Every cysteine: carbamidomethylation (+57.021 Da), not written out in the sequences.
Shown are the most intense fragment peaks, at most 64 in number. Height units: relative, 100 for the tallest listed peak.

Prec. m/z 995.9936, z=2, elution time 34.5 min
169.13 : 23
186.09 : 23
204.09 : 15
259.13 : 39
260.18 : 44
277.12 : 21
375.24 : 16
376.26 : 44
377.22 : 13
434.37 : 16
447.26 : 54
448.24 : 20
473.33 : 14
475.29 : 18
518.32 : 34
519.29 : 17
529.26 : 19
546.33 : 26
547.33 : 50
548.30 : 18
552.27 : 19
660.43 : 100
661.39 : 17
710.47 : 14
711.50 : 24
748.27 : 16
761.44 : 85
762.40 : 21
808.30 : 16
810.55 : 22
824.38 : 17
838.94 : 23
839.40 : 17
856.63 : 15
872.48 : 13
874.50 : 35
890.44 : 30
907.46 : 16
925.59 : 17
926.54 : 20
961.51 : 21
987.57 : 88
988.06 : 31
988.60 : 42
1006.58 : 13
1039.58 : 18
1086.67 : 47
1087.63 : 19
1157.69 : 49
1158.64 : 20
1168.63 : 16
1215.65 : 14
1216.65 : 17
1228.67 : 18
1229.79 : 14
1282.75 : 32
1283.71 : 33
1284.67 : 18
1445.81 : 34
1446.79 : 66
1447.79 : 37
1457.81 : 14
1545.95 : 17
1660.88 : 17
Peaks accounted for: {"260.18": "y2 +LK", "473.33": "y4 +NV", "711.50": "y6 +HT", "810.55": "y7 +V", "925.59": "y8 +D", "1282.75": "y11 +DEL", "1445.81": "y12 +Y", "169.13": "b2 +AP", "447.26": "b4 +YD", "546.33": "b5 +V", "824.38": "b7 +YD", "529.26": "b5-NH3", "518.32": "a5", "448.24": "b4 13C"}
Shortlist:
  APYDVYDELDVHTNVLK (prob. 99%)
Modifications: none
Chemical formula: C90H135N21O30
Mass error: +2.1 ppm
Intensity explained: 22%
Bonds covered: 10 of 16
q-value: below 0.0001
Protein match: NADH dehydrogenase (Quinone) (Nmar_0279, A9A347)
Protein positions: 244-260
Measured neutral mass: 1989.973 Da

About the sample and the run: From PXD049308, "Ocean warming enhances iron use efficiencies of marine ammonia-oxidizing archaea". The material is from Nitrosopumilus maritimus SCM1. The sample: strain: SCM1; material: whole cells; medium: trace metal clean medium with 1 mM ammonia. Protease: trypsin. Which instrument? Orbitrap Fusion. Fragment tolerance: 0.5 m/z.